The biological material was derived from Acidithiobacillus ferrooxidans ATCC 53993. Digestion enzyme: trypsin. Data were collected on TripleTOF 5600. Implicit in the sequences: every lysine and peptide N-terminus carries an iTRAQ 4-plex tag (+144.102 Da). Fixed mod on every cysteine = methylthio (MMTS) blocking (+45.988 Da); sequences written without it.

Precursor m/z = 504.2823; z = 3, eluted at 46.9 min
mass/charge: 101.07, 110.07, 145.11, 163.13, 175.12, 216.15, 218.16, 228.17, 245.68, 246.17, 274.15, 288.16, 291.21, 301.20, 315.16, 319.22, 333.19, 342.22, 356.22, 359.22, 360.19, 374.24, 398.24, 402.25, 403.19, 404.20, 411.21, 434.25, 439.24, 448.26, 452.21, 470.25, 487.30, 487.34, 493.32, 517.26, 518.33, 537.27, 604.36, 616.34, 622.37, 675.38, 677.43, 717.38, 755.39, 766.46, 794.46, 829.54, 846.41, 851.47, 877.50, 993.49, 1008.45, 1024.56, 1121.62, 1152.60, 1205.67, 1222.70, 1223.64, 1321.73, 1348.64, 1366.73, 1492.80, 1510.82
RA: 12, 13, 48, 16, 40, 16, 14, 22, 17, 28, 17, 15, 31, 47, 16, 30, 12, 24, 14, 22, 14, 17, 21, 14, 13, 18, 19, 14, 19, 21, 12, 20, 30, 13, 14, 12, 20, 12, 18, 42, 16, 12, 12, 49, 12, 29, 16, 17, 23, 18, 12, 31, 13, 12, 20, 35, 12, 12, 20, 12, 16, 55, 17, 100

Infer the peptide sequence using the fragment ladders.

At charge 3+, a precursor m/z of 504.2823 gives a neutral mass of 1509.825 Da.

Reading from the C-terminal end, the y series starts at water plus a proton (19.018):
y1 175.12: +156.10 = R
y? 487.30: +312.18 = an unresolved gap
y? 616.34: +129.04 = E
y? 717.38: +101.04 = T
y? 993.49: +276.11 = a gap, perhaps E + F
How far from the last y ion to MH+? 517.34 = a gap, perhaps K(+144.10) + T, after taking off the terminal +144.10

The b ions, taken from the N-terminus, build up from a proton (1.007):
b? 794.46: +793.45 = an unresolved gap
b? 1024.56: +230.10 = a gap, perhaps E + T, or M + V
b? 1152.60: +128.04 = Q
b? 1223.64: +71.04 = A
MH+ minus water minus the last b ion: 269.18 = a gap, perhaps L/I + R

b 1223.64 plus y 175.12 differs from the neutral mass plus two protons by 113.08 = L/I

Partial sequence: [517.34 Da][276.11 Da]TEQALR. Each L may be isoleucine.

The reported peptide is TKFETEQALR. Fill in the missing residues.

517.34 = (itraq4)-TK(itraq4) (calculated 517.347)
276.11 = FE (calculated 276.111)
The whole peptide comes to 1509.839 Da, against 1509.825 measured.

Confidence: 99%
Identified fragments: y6 = 717.38; y5 = 616.34; y1 = 175.12; b7 = 1152.60; y8 = 993.49; y4 = 487.30; a4 = 766.46; y3-17 = 342.22; b5(2+) = 448.26; b8 = 1223.64; b4 = 794.46; a1 = 218.16; b5-18 = 877.50; b6 = 1024.56